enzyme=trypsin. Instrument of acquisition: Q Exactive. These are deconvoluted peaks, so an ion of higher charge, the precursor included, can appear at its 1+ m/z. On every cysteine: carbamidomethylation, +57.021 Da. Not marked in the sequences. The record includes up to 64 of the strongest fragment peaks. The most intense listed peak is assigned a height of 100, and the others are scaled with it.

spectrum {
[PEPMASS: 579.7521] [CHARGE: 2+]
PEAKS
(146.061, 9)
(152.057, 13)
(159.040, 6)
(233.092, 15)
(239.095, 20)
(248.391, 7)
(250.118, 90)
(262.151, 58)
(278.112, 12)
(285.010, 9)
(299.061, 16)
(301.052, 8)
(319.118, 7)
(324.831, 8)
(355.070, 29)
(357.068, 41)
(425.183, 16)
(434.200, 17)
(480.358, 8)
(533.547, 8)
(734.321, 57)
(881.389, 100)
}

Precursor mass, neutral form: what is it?
1157.490 Da. Working: subtract the proton mass 1.00728 from the m/z, then multiply by 2.

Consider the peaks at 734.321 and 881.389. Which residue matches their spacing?
Peak-to-peak difference 147.068; matches phenylalanine (F), residue mass 147.068.

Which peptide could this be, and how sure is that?
1. NYFNWGDSR, 99%

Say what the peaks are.
| m/z | ion |
|---|---|
| 250.12 | a2 |
| 262.15 | y2 |
| 278.11 | b2 |
| 425.18 | b3 |
| 434.20 | y4 |
| 734.32 | y6 |
| 881.39 | y7 |

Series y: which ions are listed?
y2, y4, y6 and y7.

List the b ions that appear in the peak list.
b2 and b3.

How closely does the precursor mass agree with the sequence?
The calculated m/z equals 579.7518; accordingly, the error equals +0.5 ppm.

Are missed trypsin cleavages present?
No, none.